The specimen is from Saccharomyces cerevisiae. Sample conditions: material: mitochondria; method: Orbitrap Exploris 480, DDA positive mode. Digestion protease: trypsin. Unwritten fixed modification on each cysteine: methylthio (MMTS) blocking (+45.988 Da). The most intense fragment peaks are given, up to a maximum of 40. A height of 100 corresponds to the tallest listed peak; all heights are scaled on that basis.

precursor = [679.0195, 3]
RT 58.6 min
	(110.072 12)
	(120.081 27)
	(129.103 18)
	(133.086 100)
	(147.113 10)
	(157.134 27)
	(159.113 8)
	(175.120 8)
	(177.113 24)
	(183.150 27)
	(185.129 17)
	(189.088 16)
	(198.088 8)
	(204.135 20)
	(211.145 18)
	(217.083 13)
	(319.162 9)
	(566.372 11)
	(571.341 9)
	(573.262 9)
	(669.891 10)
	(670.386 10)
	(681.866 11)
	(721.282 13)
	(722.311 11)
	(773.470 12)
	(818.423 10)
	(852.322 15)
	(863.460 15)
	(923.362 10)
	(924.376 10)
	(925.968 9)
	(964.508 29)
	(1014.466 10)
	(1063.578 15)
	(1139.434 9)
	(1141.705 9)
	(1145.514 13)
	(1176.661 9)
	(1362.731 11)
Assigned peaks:
y1: 175.12
y7: 863.46
y8: 964.51
y9: 1063.58
y10: 1176.66
y12: 1362.73
y12^2: 681.87
y14^2: 818.42
y17^2: 925.97
b2: 185.13
a2: 157.13
imm. F: 120.08
Ranking:
1. LAGSASWGELVTGKPQMFR 0.90
Mods: none; Elemental formula: C91H143N25O26S; Theoretical neutral mass: 2034.0357 Da; Mass error: +0.5 ppm; Matched intensity: 30%; From protein: Probable glucose transporter HXT5 (HXT5, P38695); Position in protein: 326-344; Species: Saccharomyces cerevisiae; Neutral mass: 2034.037 Da